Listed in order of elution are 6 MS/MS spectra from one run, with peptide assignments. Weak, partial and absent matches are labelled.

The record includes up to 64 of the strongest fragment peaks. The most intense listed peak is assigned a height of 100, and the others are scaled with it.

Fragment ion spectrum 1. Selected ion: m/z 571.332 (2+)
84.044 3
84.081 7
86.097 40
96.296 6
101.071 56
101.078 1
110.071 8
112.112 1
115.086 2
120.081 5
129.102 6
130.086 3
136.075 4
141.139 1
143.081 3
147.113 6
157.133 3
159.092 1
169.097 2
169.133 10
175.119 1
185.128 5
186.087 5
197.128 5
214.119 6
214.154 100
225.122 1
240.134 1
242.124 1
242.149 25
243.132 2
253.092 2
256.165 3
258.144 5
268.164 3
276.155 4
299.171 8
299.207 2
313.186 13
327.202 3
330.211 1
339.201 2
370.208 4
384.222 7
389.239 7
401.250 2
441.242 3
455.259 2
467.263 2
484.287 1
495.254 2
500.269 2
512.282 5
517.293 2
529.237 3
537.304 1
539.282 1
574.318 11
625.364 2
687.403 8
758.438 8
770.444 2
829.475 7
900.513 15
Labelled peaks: 147.113 y1, 276.155 y2, 389.239 y3, 517.293 y4, 574.318 y5, 687.403 y6, 758.438 y7, 829.475 y8, 900.513 y9, 242.149 b2, 313.186 b3, 384.222 b4, 455.259 b5, 625.364 b7, 129.102 y1-H2O, 130.086 y1-NH3, 258.144 y2-H2O, 500.269 y4-NH3, 101.071 a1, 214.154 a2, 115.086 internal AA-CO, 143.081 internal AA, 157.133 internal LA-CO, 185.128 internal LA, 186.087 internal GQ, 214.119 internal AAA, 225.122 internal IE-H2O, 243.132 internal IE, 256.165 internal LAA, 299.171 internal LGQ, 327.202 internal LAAA, 370.208 internal ALGQ, 84.044 E-H2O immonium, 84.081 K-NH3 immonium, 86.097 L/I immonium
Putative IDs:
* (cam)-ALAAALGQIEK | 70%

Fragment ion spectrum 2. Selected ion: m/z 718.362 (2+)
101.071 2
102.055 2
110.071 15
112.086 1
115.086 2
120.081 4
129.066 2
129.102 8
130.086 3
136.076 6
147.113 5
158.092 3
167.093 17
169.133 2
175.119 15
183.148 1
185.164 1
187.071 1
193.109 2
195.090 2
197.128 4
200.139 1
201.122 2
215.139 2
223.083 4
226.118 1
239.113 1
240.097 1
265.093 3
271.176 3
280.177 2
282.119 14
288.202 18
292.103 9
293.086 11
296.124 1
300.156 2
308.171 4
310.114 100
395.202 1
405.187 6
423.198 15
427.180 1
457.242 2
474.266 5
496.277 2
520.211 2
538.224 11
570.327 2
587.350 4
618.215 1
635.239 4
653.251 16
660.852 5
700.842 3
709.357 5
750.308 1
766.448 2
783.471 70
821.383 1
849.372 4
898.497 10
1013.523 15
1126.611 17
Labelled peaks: 175.119 y1, 288.202 y2, 474.266 y4, 587.350 y5, 783.471 y7, 898.497 y8, 1013.523 y9, 1126.611 y10, 660.852 y11^2, 310.114 b2, 423.198 b3, 538.224 b4, 653.251 b5, 750.308 b6, 849.372 b7, 158.092 y1-NH3, 271.176 y2-NH3, 457.242 y4-NH3, 570.327 y5-NH3, 766.448 y7-NH3, 292.103 b2-H2O, 405.187 b3-H2O, 520.211 b4-H2O, 635.239 b5-H2O, 282.119 a2, 395.202 a3, 709.357 parent-H2O^2, 169.133 internal PV-CO, 187.071 internal GE, 197.128 internal PV, 280.177 internal H(cam)L-CO, 300.156 internal IGE, 308.171 internal H(cam)L, 427.180 internal DDPV, 496.277 internal PVIGE, 102.055 E immonium, 110.071 H immonium, 112.086 R-NH3 immonium
Putative IDs:
* DH(cam)LDDPVIGELR | 65%
* (cam)-DHLDDPVIGELR | 10%

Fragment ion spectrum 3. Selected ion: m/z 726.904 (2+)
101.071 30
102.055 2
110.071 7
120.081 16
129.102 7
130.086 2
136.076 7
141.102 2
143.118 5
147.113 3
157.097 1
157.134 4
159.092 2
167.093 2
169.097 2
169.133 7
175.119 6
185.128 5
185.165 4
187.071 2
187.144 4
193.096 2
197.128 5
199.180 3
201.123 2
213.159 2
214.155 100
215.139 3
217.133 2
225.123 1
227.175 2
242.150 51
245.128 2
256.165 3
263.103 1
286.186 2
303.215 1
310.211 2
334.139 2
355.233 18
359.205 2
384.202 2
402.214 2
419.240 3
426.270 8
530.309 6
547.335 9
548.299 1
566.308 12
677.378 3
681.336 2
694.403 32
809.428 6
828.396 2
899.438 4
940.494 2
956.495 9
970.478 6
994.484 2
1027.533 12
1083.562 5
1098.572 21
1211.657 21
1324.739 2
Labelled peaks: 147.113 y1, 303.215 y2, 547.335 y4, 694.403 y5, 809.428 y6, 956.495 y7, 1027.533 y8, 1098.572 y9, 1211.657 y10, 1324.739 y11, 242.150 b2, 355.233 b3, 426.270 b4, 129.102 y1-H2O, 130.086 y1-NH3, 286.186 y2-NH3, 530.309 y4-NH3, 677.378 y5-NH3, 101.071 a1, 214.155 a2, 157.134 internal LA-CO, 185.128 internal LA, 199.180 internal LL-CO, 217.133 internal FP-CO, 227.175 internal LL, 245.128 internal FP, 256.165 internal LAA, 263.103 internal FD, 334.139 internal AFD, 548.299 internal FPFR, 120.081 F immonium
Putative IDs:
* (cam)-ALLAAFDFPFRK | 85%

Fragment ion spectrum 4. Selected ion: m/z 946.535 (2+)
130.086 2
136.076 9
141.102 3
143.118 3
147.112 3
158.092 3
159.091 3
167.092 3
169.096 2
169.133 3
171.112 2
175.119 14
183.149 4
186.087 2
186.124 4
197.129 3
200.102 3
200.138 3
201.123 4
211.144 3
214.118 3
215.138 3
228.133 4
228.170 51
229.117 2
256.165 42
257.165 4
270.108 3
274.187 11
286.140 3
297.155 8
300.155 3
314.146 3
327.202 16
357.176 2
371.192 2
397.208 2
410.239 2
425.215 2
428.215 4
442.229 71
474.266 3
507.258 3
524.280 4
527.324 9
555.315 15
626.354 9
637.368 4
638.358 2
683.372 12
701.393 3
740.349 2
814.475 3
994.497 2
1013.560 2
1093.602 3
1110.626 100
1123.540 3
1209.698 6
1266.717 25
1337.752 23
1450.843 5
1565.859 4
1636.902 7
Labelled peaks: 175.119 y1, 274.187 y2, 474.266 y4, 701.393 y6, 814.475 y7, 1110.626 y10, 1209.698 y11, 1266.717 y12, 1337.752 y13, 1450.843 y14, 1565.859 y15, 1636.902 y16, 256.165 b2, 327.202 b3, 442.229 b4, 555.315 b5, 626.354 b6, 683.372 b7, 158.092 y1-NH3, 1093.602 y10-NH3, 228.170 a2, 141.102 internal PA-CO, 143.118 internal VA-CO, 169.096 internal PA, 169.133 internal VP-CO, 171.112 internal VA, 197.129 internal VP, 200.102 internal AQ, 200.138 internal IN-CO, 201.123 internal DI-CO, 228.133 internal IN, 229.117 internal DI, 286.140 internal VAD, 297.155 internal PAQ, 300.155 internal ADI, 357.176 internal DIAG, 371.192 internal ADIA, 410.239 internal PAQI, 428.215 internal NIAE, 524.280 internal PAQIN, 637.368 internal PAQINI
Putative IDs:
* (cam)-VVADIAGVPAQINIAEVR | 75%

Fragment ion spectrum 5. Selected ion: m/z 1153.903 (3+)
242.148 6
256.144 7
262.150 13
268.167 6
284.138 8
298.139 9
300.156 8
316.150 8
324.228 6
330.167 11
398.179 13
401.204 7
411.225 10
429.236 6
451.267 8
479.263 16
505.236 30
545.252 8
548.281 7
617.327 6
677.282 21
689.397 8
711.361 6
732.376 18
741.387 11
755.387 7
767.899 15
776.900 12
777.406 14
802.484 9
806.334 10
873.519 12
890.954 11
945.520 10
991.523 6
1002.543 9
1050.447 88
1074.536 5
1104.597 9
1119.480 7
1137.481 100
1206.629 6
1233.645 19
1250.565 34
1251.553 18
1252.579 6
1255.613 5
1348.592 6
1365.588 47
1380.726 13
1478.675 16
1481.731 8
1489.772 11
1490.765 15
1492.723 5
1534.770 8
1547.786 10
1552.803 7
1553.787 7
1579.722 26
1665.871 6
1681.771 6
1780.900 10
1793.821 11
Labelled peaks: 262.150 y2, 505.236 y4, 677.282 y6, 806.334 y7, 1050.447 y9, 1137.481 y10, 1250.565 y11, 1365.588 y12, 1478.675 y13, 1579.722 y14, 1793.821 y16, 479.263 b4, 689.397 b6, 802.484 b7, 873.519 b8, 1104.597 b11, 1233.645 b12, 617.327 b12^2, 1380.726 b13, 741.387 b14^2, 1552.803 b15, 776.900 b15^2, 1665.871 b16, 1780.900 b17, 890.954 b17^2, 1534.770 b29^2, 1119.480 y10-H2O, 1481.731 y28-H2O^2, 732.376 b14-H2O^2, 767.899 b15-H2O^2, 451.267 a4, 298.139 internal DVT-H2O, 300.156 internal ALD, 316.150 internal DVT, 324.228 internal PLL, 330.167 internal TLD, 401.204 internal TALD, 429.236 internal LDVT, 777.406 b15^2 isotope
Putative IDs:
* LDIHPLLASGSEFTALDVTLDISPFEGDNESR at M+1 | 99%

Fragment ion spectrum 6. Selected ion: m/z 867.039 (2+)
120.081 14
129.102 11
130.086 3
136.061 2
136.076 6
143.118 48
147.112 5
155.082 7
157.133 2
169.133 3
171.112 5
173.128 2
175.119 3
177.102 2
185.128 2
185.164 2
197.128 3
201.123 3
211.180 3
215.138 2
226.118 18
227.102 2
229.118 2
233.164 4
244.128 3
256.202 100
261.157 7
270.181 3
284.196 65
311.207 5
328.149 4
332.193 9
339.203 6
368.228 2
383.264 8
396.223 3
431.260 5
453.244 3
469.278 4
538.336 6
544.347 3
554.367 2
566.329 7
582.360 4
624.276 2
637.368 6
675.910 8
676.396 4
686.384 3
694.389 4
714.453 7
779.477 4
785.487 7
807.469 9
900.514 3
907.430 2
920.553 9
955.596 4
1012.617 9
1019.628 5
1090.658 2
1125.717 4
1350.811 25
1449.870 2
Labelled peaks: 147.112 y1, 261.157 y2, 332.193 y3, 431.260 y4, 544.347 y5, 714.453 y7, 785.487 y8, 955.596 y10, 1012.617 y11, 1350.811 y15, 675.910 y15^2, 1449.870 y16, 171.112 b1, 284.196 b2, 383.264 b3, 1019.628 b11, 129.102 y1-H2O, 130.086 y1-NH3, 244.128 y2-NH3, 143.118 a1, 256.202 a2, 155.082 internal PG, 157.133 internal AL-CO, 169.133 internal VP-CO, 185.128 internal AL, 197.128 internal VP, 226.118 internal PGA, 339.203 internal PGAL, 396.223 internal PGALG, 453.244 internal PGALGG
Putative IDs:
* (cam)-LLVPGALGGLAGLLVANK | 90%

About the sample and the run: Sample: Escherichia coli. Proteolysis: trypsin. Which instrument and fragmentation? Q Exactive and HCD.